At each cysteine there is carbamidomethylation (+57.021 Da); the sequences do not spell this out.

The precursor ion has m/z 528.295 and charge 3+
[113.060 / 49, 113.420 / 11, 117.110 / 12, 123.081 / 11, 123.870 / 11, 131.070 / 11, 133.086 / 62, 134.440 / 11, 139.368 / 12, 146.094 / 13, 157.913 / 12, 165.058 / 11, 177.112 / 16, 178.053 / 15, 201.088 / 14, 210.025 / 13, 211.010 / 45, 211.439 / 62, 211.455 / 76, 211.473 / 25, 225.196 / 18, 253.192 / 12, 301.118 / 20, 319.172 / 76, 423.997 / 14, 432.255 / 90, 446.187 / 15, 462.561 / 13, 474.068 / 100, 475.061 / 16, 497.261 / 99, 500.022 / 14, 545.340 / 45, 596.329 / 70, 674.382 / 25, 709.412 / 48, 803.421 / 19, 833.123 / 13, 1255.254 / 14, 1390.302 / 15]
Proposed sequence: [Delta:H(2)C(2)]-LLEDVLAEEILSGR
Chance of being right: 0.90
Lower-ranked matches: -
Modifications: an acetaldehyde adduct on the N-terminus; Calculated mass: 1581.8614 Da; Explained intensity: 42%; Bonds covered: 9 of 13; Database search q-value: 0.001; Source protein: ATP-dependent Clp protease regulatory subunit (clpC, Q55662); Residues: 775-788; Organism: Synechocystis sp.; Order not shown by the fragments: L1-L2, E3-D4, S12-R14
Identified fragments: int(AE) (201.09) | a2 (225.20) | b2 (253.19) | y3 (319.17) | y4 (432.26) | b4 (497.26) | y5 (545.34) | b5 (596.33) | y6 (674.38) | b6 (709.41) | y7 (803.42)

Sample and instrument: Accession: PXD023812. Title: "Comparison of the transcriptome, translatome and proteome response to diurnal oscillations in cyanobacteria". Sample species: Synechocystis sp. PCC 6803 substr. GT-I. Sample conditions: strain: PCC 6803 substrain GT-I; material: cells; medium: BG-11; setting: turbidostat photobioreactor, artificial day-night light regime, 7% CO2. The sample was digested using trypsin. Spectra were acquired by HCD fragmentation; the instrument was Q Exactive HF.